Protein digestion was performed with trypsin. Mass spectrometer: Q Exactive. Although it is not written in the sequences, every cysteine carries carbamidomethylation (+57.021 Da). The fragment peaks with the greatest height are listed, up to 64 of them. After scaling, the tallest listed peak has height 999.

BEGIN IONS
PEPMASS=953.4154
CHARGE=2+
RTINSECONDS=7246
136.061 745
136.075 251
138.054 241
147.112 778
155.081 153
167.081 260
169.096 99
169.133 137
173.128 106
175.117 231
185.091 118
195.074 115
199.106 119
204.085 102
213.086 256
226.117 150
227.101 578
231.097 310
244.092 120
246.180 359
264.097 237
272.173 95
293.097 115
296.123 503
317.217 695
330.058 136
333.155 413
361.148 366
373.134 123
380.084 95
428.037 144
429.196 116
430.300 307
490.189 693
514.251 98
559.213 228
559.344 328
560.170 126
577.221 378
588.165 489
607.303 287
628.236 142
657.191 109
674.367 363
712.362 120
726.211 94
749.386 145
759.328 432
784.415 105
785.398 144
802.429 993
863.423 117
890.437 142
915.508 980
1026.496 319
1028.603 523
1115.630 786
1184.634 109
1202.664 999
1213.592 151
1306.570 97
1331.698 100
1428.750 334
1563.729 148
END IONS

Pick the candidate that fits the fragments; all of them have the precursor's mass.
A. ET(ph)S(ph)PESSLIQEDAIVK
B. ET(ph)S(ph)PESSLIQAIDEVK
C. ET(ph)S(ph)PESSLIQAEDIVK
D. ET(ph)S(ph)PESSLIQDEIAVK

The answer is D.

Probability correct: 0.90
What each peak is:
ion	m/z
y(1)	147.112
internal PE-CO	199.106
b(2)-H3PO4	213.086
internal PE	227.101
internal QD	244.092
y(2)	246.180
y(3)	317.217
internal QDE	373.134
b(3)-H3PO4	380.084
internal DEIA	429.196
y(4)	430.300
internal PESSL	514.251
y(5)	559.344
y(6)	674.367
y(14)-H3PO4++	749.386
y(7)-H2O	784.415
y(7)-NH3	785.398
y(7)	802.429
y(8)	915.508
y(9)	1028.603
y(10)	1115.630
y(11)-H2O	1184.634
y(11)	1202.664
y(12)	1331.698
y(13)	1428.750